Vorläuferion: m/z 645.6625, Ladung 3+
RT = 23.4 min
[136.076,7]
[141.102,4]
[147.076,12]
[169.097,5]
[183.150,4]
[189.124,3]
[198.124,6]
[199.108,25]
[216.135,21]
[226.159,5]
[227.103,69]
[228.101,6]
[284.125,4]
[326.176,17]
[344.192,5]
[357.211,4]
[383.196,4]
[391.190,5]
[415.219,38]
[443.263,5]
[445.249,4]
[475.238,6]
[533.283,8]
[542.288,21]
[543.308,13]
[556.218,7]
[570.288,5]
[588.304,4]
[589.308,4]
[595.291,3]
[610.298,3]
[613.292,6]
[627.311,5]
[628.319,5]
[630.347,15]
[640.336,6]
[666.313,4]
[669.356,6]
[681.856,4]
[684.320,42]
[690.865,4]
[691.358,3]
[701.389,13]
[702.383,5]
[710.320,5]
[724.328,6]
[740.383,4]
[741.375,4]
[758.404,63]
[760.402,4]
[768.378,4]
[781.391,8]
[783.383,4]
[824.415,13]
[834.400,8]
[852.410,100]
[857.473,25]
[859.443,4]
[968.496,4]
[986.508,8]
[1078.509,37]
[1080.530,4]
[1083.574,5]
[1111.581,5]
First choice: KPEEEAPAPEVGASKPEGI
Confidence: 99%
Error: +1.2 ppm; Intensity explained: 74%; Protein match: Vitronectin (VTN, P04004); Location: 117-135; Species: Homo sapiens; Residues whose order the peaks leave open: K1-A6, S14-K15, P16-E17, G18-I19
Interpreted peaks:
  169.097 b3-H2O²⁺
  189.124 y2
  198.124 SK-H2O internal
  199.108 PE-CO internal
  216.135 SK internal
  227.103 PE internal
  284.125 PEG internal
  344.192 GASK internal
  383.196 PEVG internal
  391.190 b7²⁺
  415.219 y4
  475.238 b9²⁺
  533.283 y11-H2O²⁺
  542.288 y11²⁺
  630.347 y6
  666.313 b6-H2O
  684.320 b6
  701.389 y7
  741.375 y8-NH3
  758.404 y8
  824.415 a8
  834.400 b8-H2O
  852.410 b8
  857.473 y9
  986.508 y10
  1078.509 b10
  1083.574 y11

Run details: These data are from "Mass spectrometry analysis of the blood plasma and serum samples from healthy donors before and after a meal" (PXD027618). Sampled organism(s): Homo sapiens. Healthy donors gave serum before a meal and 3, 5, 7 and 9 h after a meal to follow how microbiota-derived (non-human) peptides in the bloodstream change over time after food intake. Serum peptidomes were searched against a combined human and human-microbiota protein database. Sample conditions: material: blood serum; clinical group: healthy; extract: endogenous peptides (below 10 kDa ultrafiltrate, C18 desalted). The peptides were not produced by a protease digestion step. For these measurements the instrument was Q Exactive HF.